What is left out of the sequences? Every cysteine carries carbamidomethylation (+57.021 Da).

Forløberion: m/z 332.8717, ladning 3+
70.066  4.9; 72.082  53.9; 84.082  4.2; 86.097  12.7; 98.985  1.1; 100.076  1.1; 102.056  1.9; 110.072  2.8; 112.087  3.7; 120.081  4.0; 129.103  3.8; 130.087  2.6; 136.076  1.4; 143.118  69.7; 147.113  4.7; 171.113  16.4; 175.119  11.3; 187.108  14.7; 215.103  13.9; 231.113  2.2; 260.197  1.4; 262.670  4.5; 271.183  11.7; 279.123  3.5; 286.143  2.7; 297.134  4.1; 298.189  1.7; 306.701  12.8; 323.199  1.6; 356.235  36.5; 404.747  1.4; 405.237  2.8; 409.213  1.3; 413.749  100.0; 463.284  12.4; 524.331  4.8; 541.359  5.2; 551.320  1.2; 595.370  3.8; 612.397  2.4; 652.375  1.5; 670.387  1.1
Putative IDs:
1. AVDVAPLRR | 99%
Modifications: none
Elemental formula: C43H77N15O12
Share of listed intensity explained: 90%
Bonds covered: 6 of 8
Protein's organism: Caenorhabditis elegans
Cleavage: one end was not made by the enzyme
Interpreted peaks: y7(2+) 413.749 | a2 143.118 | Imm-V 72.082 | y6(2+) 356.235 | b2 171.113 | int. VD-CO 187.108 | int. VD 215.103 | y5(2+) 306.701 | Imm-L/I 86.097 | y8(2+) 463.284 | y4(2+) 271.183 | y1 175.119 | y4 541.359 | Imm-P 70.066 | y4-NH3 524.331 | y4-NH3(2+) 262.670 | y5-NH3 595.370 | Imm-R-NH3 112.087 | y7-NH3(2+) 405.237 | b3 286.143 | y5 612.397 | y5-NH3(2+) 298.189 | y7-H2O(2+) 404.747

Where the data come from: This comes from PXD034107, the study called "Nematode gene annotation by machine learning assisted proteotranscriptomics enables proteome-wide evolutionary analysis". The sample was obtained from Caenorhabditis elegans. Conditions of this sample: fraction: gel slice 7. Proteins were digested with trypsin. The spectra come from Q Exactive, and fragmentation was by HCD.